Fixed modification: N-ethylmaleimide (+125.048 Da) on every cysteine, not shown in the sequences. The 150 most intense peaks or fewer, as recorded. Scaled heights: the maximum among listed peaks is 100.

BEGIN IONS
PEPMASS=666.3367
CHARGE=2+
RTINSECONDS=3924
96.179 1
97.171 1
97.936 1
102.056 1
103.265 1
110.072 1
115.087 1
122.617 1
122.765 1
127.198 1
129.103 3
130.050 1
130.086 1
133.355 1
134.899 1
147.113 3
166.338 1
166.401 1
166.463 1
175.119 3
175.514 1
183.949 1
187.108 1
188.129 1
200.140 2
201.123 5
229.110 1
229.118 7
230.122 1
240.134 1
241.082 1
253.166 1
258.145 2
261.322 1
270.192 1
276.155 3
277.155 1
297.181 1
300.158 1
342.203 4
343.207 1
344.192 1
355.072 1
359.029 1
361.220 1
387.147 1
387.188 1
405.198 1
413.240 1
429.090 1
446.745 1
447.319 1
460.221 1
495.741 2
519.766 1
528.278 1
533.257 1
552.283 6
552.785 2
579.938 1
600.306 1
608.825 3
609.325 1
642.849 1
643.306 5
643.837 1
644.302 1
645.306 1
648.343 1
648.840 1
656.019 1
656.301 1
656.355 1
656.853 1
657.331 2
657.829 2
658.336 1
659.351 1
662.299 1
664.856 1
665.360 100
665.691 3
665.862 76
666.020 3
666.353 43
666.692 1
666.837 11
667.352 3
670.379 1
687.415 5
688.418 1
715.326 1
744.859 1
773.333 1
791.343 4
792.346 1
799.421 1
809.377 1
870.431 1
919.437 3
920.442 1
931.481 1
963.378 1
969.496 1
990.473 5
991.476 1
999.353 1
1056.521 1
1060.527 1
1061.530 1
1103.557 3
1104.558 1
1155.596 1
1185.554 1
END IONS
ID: DLLAKEEGAEEK (prob. 0.99)
PTMs: none | Molecular formula: C56H94N14O23 | Calculated mass: 1330.6616 Da | Error: -2.1 ppm | Bonds covered: 10 of 11 | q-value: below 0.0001 | Source protein: Myosin heavy chain, non-muscle (zip, Q99323) | Taxon: Drosophila melanogaster
Peaks accounted for: 229.118 -> b2; 552.283 -> y10 2+; 990.473 -> y9; 201.123 -> a2; 342.203 -> b3; 791.343 -> y7; 608.825 -> y11 2+; 919.437 -> y8; 129.103 -> y1-H2O; 276.155 -> y2; 147.113 -> y1; 1103.557 -> y10; 495.741 -> y9 2+; 657.331 -> precursor-H2O 2+; 200.140 -> int. AK; 258.145 -> y2-H2O; 552.785 -> y10 2+ iso1; 657.829 -> precursor-H2O 2+ iso1; 662.299 -> y6; 102.056 -> imm. E; 413.240 -> b4; 533.257 -> y5; 1056.521 -> b10; 991.476 -> y9 iso1; 130.086 -> y1-NH3; 460.221 -> y8 2+; 799.421 -> b7; 920.442 -> y8 iso1; 1185.554 -> b11; 1104.558 -> y10 iso1; 658.336 -> precursor-H2O 2+ iso2; 387.188 -> y3-H2O; 792.346 -> y7 iso1; 773.333 -> y7-H2O; 405.198 -> y3; 609.325 -> y11 2+ iso1; 343.207 -> b3 iso1; 230.122 -> b2 iso1; 600.306 -> y11-NH3 2+; 670.379 -> b6
Probable second peptide in the scan: LREEDGAVVSVR, charge 2, m/z 665.36; its peaks: 175.119 -> y1; 270.192 -> b2; 361.220 -> y3; 528.278 -> b4; 643.306 -> b5; 687.415 -> y7; 870.431 -> b8; 931.481 -> y9; 969.496 -> b9; 1060.527 -> y10; 1155.596 -> b11

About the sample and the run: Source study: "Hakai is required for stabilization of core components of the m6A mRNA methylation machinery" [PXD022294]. Source species: Drosophila melanogaster. Digestion of the proteins employed trypsin. The measurements used Q Exactive Plus as the mass spectrometer and HCD for fragmentation.